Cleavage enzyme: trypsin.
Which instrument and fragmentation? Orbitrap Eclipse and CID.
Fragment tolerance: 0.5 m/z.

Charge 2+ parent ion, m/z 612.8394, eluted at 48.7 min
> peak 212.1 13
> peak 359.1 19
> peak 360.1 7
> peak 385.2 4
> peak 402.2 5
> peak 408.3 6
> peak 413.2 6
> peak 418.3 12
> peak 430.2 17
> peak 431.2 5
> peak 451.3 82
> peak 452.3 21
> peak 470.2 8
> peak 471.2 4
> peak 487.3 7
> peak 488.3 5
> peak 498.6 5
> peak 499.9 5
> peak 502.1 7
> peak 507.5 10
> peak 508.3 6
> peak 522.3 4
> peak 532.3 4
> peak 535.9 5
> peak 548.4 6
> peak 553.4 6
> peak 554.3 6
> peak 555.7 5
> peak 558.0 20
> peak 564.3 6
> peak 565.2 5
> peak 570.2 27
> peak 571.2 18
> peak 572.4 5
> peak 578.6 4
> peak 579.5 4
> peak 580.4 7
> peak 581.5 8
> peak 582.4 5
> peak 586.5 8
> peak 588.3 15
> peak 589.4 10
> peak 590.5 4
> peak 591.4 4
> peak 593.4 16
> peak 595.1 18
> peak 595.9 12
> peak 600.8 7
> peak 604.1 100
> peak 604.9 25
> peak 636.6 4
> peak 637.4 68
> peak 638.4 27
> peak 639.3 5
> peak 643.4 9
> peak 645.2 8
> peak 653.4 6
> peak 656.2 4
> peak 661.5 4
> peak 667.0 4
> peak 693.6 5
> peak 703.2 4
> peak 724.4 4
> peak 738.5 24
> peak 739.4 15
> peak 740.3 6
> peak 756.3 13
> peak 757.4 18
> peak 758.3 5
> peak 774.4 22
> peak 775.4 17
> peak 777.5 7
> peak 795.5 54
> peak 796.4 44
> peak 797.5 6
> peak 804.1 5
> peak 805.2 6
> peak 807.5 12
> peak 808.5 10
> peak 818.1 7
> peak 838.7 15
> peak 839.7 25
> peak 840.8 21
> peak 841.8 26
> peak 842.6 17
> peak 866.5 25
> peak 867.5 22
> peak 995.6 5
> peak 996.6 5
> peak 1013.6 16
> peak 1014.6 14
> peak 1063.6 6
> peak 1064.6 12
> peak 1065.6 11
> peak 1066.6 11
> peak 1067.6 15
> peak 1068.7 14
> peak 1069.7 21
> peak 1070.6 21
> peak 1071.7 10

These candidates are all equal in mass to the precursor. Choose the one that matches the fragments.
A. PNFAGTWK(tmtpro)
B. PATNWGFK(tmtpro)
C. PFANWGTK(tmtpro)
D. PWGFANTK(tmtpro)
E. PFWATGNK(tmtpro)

A: PNFAGTWK(tmtpro). Matches (b and y ions) = 14 for A, 5 for B, 5 for C, 5 for D and 6 for E.

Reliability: confident
Marked peaks: 212.1 b2, 359.1 b3, 402.2 a4, 413.2 b4-NH3, 430.2 b4, 431.2 b4+i, 451.3 y1, 452.3 y1+i, 470.2 b5-NH3, 487.3 b5, 507.5 y6²⁺, 564.3 y7²⁺, 570.2 b6-H2O, 588.3 b6, 604.1 prec-H2O²⁺, 637.4 y2, 638.4 y2+i, 738.5 y3, 739.4 y3+i, 756.3 b7-H2O, 757.4 b7-NH3, 758.3 b7-NH3+i, 774.4 b7, 777.5 y4-H2O, 795.5 y4, 866.5 y5, 995.6 y6-H2O, 996.6 y6-NH3, 1013.6 y6